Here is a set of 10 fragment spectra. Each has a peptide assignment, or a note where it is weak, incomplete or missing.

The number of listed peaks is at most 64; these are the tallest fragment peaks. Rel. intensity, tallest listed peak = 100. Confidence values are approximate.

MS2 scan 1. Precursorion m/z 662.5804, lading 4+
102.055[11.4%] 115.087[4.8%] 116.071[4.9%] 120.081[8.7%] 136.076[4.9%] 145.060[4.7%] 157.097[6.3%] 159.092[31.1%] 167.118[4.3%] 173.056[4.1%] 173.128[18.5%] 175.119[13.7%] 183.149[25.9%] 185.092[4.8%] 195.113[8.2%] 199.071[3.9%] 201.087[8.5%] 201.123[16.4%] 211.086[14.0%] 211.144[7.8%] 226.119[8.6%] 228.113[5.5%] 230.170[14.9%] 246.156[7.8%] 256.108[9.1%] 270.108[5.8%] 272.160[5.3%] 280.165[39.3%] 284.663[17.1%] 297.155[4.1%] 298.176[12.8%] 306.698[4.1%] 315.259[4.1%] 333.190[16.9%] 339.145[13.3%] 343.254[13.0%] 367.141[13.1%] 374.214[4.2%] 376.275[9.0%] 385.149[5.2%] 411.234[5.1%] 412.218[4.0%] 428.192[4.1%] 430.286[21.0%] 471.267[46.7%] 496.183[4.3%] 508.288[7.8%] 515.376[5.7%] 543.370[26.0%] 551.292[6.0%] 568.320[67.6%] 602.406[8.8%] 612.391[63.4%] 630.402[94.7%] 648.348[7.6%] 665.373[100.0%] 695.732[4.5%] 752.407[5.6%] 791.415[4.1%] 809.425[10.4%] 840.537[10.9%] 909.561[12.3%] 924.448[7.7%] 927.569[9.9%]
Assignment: unassigned
Neutral mass: 2646.292 Da

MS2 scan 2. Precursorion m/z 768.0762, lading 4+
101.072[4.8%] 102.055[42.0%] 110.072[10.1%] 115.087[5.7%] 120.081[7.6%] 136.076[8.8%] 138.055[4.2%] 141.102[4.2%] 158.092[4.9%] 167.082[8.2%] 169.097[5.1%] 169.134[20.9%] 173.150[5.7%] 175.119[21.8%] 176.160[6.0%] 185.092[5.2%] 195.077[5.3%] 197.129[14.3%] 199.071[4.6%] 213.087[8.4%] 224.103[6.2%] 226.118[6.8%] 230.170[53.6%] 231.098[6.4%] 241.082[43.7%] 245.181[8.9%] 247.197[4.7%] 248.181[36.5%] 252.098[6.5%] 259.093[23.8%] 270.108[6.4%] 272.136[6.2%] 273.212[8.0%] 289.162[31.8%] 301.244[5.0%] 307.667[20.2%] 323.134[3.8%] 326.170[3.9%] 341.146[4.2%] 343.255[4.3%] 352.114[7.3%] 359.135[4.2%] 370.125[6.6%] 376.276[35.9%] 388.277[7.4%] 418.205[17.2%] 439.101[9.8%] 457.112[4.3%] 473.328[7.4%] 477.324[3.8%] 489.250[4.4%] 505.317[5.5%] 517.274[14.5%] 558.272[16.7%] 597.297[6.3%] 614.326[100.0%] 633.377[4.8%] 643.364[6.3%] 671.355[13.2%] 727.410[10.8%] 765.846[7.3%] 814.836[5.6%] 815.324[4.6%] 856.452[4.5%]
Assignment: no reliable match
Neutral mass: 3068.276 Da

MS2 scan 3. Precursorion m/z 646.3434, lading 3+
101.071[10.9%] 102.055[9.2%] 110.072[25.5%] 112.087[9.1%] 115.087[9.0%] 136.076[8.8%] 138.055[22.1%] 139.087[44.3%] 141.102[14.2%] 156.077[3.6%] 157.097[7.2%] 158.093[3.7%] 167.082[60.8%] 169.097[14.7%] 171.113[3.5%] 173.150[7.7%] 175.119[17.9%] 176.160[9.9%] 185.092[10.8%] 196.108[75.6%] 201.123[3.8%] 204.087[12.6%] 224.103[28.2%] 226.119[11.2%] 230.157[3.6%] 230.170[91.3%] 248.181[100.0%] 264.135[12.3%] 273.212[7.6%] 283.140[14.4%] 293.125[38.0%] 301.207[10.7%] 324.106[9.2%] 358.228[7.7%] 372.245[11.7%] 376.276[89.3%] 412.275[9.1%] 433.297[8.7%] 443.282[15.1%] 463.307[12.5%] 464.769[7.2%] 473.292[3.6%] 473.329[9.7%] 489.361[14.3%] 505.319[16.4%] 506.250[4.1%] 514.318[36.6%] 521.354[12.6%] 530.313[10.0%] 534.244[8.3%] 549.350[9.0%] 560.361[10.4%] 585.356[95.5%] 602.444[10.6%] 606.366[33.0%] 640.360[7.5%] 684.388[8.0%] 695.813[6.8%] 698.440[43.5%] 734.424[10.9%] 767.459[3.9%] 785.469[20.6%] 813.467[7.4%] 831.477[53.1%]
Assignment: [TMT6plex]-AAAAALSGS[Phospho]PPQTEK[TMT6plex]
Probability correct: 98%
Calculated monoisotopic mass: 1936.0073 Da
From protein: Putative E3 ubiquitin-protein ligase UNKL (UNKL, Q9H9P5)
Neutral mass: 1936.008 Da
Residues the ladder does not order: G8-S9
Annotated peaks:
101.071,immonium Q
102.055,immonium E
230.170,tag ion
273.212,a1
301.207,b1
372.245,b2
376.276,y1
443.282,b3
464.769,y6^2
505.319,y2
514.318,b4
585.356,b5
606.366,y3
698.440,b6
734.424,y4
767.459,b7-18
785.469,b7
813.467,y5-18
831.477,y5

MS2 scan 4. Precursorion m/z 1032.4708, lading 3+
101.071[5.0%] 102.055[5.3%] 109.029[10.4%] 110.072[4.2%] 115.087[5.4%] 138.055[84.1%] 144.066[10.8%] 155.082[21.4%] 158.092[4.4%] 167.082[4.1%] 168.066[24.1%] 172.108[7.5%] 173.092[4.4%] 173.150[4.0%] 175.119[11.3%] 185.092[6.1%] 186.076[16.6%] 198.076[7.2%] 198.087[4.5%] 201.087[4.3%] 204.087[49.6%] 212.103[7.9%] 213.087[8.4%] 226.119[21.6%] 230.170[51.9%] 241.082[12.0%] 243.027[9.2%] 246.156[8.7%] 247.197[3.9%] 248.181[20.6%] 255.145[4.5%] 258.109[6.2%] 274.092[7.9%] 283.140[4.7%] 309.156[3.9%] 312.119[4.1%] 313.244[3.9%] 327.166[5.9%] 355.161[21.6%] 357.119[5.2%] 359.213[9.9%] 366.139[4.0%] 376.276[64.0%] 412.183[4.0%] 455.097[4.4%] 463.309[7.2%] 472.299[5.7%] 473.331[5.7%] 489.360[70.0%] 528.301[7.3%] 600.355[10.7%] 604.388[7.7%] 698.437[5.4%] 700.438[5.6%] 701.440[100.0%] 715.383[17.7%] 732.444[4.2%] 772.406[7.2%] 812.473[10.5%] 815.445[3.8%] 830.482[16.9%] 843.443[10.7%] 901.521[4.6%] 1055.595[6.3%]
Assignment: no confident match
Neutral mass: 3094.391 Da

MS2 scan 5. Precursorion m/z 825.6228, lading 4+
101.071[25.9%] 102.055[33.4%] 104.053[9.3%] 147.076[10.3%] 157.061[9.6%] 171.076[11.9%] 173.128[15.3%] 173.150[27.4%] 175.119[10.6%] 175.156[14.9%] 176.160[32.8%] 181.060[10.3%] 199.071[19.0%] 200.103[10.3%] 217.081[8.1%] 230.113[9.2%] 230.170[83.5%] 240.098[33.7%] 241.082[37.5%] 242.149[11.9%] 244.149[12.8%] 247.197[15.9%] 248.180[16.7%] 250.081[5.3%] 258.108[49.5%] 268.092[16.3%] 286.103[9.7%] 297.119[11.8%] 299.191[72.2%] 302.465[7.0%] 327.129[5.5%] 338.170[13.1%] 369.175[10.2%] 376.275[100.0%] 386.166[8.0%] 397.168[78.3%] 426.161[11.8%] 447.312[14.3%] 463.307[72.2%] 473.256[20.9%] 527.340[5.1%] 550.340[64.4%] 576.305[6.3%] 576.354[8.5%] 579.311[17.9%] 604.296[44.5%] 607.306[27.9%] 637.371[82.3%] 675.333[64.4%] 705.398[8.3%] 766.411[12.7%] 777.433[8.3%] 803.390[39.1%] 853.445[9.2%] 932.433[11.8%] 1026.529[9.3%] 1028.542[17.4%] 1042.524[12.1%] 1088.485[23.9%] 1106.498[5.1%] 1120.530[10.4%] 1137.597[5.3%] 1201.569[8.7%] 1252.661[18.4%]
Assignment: unassigned
Neutral mass: 3298.462 Da

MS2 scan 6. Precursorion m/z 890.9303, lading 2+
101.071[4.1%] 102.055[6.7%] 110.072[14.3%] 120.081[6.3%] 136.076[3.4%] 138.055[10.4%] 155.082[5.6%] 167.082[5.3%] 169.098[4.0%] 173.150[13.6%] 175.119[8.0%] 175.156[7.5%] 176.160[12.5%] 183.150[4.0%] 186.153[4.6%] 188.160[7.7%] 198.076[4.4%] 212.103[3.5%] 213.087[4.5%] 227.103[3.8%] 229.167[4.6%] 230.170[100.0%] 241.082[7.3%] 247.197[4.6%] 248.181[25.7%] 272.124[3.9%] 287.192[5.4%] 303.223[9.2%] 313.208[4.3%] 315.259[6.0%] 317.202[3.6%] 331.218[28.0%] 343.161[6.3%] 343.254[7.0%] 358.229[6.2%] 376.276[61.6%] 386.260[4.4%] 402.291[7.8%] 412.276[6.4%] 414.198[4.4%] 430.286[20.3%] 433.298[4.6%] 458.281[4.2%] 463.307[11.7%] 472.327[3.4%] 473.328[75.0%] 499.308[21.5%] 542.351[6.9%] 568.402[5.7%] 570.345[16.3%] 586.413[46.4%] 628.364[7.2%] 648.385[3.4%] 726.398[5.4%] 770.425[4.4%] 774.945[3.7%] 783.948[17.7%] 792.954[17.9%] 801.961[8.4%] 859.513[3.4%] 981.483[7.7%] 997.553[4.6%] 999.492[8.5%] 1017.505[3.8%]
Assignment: [TMT6plex]-TVS[Phospho]ASS[Phospho]TGDLPK[TMT6plex]
Probability correct: 55%
Not ruled out: [TMT6plex]-TVS[Phospho]AS[Phospho]STGDLPK[TMT6plex] [35%]
Same sequence; the site is what is uncertain.
From protein: SRSF protein kinase 2 (SRPK2, P78362)
Neutral mass: 1779.846 Da
Annotated peaks for the leading candidate:
230.170,tag ion
303.223,a1
331.218,b1
376.276,y1
402.291,a2
412.276,b2-18
430.286,b2
473.328,y2
499.308,b3-98
568.402,y3-18
570.345,b4-98
586.413,y3
859.513,y6

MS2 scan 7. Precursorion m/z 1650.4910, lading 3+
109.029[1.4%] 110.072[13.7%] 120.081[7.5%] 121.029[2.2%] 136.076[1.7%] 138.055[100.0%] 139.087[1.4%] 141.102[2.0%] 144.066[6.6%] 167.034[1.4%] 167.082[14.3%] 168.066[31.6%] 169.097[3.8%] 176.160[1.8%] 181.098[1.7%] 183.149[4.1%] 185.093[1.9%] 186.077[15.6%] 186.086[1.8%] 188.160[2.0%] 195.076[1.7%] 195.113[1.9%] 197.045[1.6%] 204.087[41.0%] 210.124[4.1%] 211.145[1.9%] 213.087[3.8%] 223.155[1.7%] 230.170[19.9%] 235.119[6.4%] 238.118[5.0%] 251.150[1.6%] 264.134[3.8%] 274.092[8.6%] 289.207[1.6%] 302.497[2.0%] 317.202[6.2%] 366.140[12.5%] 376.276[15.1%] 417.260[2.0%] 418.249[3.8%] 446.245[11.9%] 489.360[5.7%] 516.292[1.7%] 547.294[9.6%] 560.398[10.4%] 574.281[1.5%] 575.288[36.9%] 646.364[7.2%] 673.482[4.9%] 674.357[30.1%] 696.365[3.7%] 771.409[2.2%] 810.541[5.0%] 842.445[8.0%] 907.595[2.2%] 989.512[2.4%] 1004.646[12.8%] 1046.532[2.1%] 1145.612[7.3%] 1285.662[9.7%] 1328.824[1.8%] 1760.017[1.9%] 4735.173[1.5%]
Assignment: no confident match
Neutral mass: 4948.451 Da

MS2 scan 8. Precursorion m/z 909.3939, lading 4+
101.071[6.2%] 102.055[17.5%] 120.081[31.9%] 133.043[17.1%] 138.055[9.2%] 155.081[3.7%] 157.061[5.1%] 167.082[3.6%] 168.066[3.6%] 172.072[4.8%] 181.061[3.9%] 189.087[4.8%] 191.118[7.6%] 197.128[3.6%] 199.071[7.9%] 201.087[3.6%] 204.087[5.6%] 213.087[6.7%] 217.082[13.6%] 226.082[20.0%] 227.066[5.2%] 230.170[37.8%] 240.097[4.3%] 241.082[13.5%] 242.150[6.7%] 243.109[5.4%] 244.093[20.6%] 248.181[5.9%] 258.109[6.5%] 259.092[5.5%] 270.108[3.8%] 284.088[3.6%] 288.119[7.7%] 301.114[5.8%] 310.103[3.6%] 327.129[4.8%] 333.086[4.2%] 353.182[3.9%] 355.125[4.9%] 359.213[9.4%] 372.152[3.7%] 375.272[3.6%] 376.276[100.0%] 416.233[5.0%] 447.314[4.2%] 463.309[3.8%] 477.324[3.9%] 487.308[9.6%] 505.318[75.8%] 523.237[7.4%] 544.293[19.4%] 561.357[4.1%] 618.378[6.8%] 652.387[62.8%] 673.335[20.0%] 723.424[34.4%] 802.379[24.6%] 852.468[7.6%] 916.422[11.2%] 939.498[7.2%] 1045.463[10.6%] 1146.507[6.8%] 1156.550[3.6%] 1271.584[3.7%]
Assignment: [TMT6plex]-EGQEENETC[Carbamidomethyl]SGGNENQELQDGC[Carbamidomethyl]SEAFEK[TMT6plex] with an M+1 precursor
Probability correct: 80%
Not ruled out: [TMT6plex]-EGQEENETC[Carbamidomethyl]SGGNEN[Deamidated]QELQDGC[Carbamidomethyl]SEAFEK[TMT6plex] [5%]; [TMT6plex]-EGQEENETC[Carbamidomethyl]SGGN[Deamidated]ENQELQDGC[Carbamidomethyl]SEAFEK[TMT6plex] [5%]
A deamidated peptide is hard to tell from a heavier isotope of the unmodified one.
From protein: Elongation factor-like GTPase 1 (EFL1, Q7Z2Z2)
Neutral mass: 3633.546 Da (M+1 peak)
Annotated peaks for the leading candidate:
101.071,immonium Q
102.055,immonium E
120.081,immonium F
133.043,immonium C(cam)
172.072,internal GN
189.087,internal SE-28
199.071,internal SE-18
201.087,internal EA
217.082,internal SE
226.082,internal EN-18
230.170,tag ion
240.097,internal QE-18
241.082,internal EE-18
242.150,internal LQ
243.109,internal NQ
244.093,internal EN
258.109,internal QE
259.092,internal EE
270.108,internal SEA-18
288.119,internal SEA
301.114,internal GNE
333.086,internal DGC[Carbamidomethyl]
359.213,b1
372.152,internal ENQ
376.276,y1
416.233,b2
487.308,y2-18
505.318,y2
544.293,b3
652.387,y3
673.335,b4
723.424,y4
802.379,b5
852.468,y5
916.422,b6
939.498,y6
1045.463,b7
1146.507,b8
1156.550,y8
1271.584,y9

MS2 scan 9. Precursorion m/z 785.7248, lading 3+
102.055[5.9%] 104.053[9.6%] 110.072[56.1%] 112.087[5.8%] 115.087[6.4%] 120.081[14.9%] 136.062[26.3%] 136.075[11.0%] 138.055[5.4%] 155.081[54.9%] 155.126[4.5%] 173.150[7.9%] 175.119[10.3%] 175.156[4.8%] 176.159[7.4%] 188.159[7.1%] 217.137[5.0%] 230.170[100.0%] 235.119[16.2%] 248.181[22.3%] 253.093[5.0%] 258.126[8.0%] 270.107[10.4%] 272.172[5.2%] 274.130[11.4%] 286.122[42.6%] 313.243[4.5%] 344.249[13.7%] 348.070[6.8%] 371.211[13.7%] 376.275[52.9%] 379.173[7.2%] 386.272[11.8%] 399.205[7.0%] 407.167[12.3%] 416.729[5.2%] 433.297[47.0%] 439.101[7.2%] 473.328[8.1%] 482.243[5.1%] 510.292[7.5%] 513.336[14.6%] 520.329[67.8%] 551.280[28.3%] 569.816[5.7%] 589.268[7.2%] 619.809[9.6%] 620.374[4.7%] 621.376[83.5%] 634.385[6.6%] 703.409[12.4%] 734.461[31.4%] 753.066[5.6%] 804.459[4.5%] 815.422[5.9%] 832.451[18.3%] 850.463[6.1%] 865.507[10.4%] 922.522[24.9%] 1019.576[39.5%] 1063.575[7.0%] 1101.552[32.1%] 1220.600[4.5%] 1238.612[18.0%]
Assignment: [TMT6plex]-RTFS[Phospho]EPGDHPGMLTSGK[TMT6plex]
Probability correct: 90%
Not ruled out: [TMT6plex]-RT[Phospho]FSEPGDHPGMLTSGK[TMT6plex] [10%]
Same sequence; the site is what is uncertain.
Calculated monoisotopic mass: 2354.1496 Da
From protein: Uridine-cytidine kinase 1 (UCK1, Q9HA47)
Neutral mass: 2354.153 Da
Residues the ladder does not order: T2-F3, S4-H9
Annotated peaks for the leading candidate:
102.055,immonium E
104.053,immonium M
110.072,immonium H
112.087,immonium R-17
120.081,immonium F
155.081,internal PG
230.170,tag ion
235.119,internal HP
253.093,internal DH
270.107,internal PGD
286.122,internal PGM
376.275,y1
386.272,b1
399.205,internal PGML
407.167,internal PGDH
416.729,b5-98^2
433.297,y2
510.292,y8^2
520.329,y3
551.280,b8-98^2
569.816,y9-18^2
619.809,b9-98^2
621.376,y4
634.385,b3
703.409,b4-98
734.461,y5
753.066,parent-98^3
832.451,b5-98
865.507,y6
922.522,y7
1019.576,y8
1101.552,b8-98
1238.612,b9-98

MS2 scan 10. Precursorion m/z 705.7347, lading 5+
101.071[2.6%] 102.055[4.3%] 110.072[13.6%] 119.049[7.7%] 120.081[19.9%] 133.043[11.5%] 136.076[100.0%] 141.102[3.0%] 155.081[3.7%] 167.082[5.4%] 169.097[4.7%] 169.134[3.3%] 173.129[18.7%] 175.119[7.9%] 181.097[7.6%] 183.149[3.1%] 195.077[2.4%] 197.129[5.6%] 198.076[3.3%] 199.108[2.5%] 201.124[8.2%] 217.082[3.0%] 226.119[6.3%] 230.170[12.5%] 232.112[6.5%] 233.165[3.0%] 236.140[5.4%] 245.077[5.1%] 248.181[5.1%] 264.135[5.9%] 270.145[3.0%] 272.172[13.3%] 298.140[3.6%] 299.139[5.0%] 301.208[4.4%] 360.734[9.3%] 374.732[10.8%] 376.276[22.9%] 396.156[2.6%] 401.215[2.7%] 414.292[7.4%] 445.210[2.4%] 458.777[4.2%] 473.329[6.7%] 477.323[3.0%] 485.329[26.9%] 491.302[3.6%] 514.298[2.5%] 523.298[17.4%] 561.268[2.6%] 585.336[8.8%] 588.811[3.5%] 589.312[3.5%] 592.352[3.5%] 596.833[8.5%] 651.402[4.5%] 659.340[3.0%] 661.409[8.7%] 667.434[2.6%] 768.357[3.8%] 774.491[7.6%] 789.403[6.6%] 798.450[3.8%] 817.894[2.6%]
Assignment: not identified
Neutral mass: 3523.637 Da

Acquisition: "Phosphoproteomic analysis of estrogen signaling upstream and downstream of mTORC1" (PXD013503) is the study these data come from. Material from Homo sapiens was analysed. The data come from Q Exactive.